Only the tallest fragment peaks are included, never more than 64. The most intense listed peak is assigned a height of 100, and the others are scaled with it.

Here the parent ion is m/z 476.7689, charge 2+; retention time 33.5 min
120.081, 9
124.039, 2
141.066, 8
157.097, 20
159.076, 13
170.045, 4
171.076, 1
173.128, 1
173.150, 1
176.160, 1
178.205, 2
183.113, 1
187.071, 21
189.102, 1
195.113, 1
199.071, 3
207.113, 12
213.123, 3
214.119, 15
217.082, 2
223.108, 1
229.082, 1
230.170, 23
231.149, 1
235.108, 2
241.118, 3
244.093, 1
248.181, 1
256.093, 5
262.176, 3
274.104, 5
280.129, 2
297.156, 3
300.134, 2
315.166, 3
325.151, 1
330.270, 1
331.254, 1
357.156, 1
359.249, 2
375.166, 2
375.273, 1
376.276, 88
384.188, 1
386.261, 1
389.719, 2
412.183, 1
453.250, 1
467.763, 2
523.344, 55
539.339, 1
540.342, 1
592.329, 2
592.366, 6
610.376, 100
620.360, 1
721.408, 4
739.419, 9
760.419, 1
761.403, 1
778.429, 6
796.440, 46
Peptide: GVGESFK[TMT6plex] 98%
Modified residues: a TMT 6/10/11-plex tag on K7; Molecular formula: C40[13C]4H70N9[15N]O13; Calculated monoisotopic mass: 951.5228 Da; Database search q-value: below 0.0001
Ions assigned: 376.276: y(1) +K[TMT6plex], 523.344: y(2) +F, 610.376: y(3) +S, 739.419: y(4) +E, 796.440: y(5) +G, 157.097: b(2) +GV, 214.119: b(3) +G, 359.249: y(1)-NH3, 592.366: y(3)-H2O, 721.408: y(4)-H2O, 778.429: y(5)-H2O, 389.719: y(5)-H2O++, 325.151: b(4)-H2O, 412.183: b(5)-H2O, 467.763: precursor-H2O++, 159.076: internal GE-CO, 187.071: internal GE, 199.071: internal ES-H2O, 207.113: internal SF-CO, 217.082: internal ES, 235.108: internal SF, 256.093: internal GES-H2O, 274.104: internal GES, 120.081: immonium F, 230.170: intact tag

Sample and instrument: Derived from Mus musculus. Study of how liver-specific loss of the biotin ligase Hlcs, which removes all biotin-dependent carboxylation, changes the liver proteome. Livers of 24 h fasted Hlcs floxed mice injected with eGFP (control) or iCre virus were pooled in one TMT 10-plex set and fractionated into 24 fractions. Sample details: run type: fraction series; material: liver; genotype: Hlcs floxed; time: 24 h fasted; tmt mix: eGFP-injected control and iCre-injected Hlcs liver knockout; fraction: 24. The proteins had been digested by trypsin. Note that the data were acquired on Orbitrap Fusion Lumos with HCD fragmentation.